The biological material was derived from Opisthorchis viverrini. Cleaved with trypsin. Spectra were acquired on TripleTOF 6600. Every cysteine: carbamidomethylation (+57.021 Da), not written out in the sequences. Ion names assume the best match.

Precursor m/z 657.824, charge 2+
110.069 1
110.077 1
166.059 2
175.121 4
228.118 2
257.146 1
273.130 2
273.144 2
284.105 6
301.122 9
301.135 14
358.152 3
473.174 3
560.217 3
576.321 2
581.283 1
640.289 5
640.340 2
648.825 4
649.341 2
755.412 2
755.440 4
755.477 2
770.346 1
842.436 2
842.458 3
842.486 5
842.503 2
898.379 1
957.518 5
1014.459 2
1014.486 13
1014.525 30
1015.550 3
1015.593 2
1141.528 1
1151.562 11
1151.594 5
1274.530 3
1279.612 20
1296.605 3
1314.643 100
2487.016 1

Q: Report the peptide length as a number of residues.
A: It has 11 residues.

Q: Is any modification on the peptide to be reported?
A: No, there is none to report.

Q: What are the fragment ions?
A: Imm-H at 110.069; y1 at 175.121; a2 at 273.130; b2 at 301.135; b3 at 358.152; b4 at 473.174; b5 at 560.217; p-18^2 at 648.825; y6 at 755.440; b7 at 770.346; y7 at 842.486; y8 at 957.518; y9 at 1014.525; y10 at 1151.594

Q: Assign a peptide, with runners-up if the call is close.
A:
1) YHGDSPLQLER - 0.99